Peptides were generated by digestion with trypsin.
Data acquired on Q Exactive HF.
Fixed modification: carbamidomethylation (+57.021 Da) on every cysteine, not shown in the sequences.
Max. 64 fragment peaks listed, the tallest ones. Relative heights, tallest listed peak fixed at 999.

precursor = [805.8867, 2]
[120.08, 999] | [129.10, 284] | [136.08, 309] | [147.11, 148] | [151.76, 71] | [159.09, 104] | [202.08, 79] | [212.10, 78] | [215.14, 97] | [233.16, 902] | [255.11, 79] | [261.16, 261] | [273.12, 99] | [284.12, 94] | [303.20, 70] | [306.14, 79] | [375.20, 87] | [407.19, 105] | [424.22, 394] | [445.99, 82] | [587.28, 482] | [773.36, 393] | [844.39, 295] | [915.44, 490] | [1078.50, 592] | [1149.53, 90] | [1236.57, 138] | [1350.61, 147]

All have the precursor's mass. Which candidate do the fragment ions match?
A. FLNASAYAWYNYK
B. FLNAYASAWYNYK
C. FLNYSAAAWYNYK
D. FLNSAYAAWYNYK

D. Matched b and y ions stand at 10 for A, 9 for B, 10 for C and 12 for D.

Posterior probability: 0.99
Annotation: 120.08 imm(F) | 233.16 a2 | 1078.50 y8 | 915.44 y7 | 587.28 y4 | 424.22 y3 | 773.36 y5 | 136.08 imm(Y) | 844.39 y6 | 129.10 y1-H2O | 261.16 b2 | 147.11 y1 | 1350.61 y11 | 1236.57 y10 | 407.19 y3-NH3 | 159.09 imm(W) | 273.12 internal NSA | 1149.53 y9 | 375.20 b3 | 202.08 internal NS | 255.11 internal NSA-H2O | 306.14 internal AYA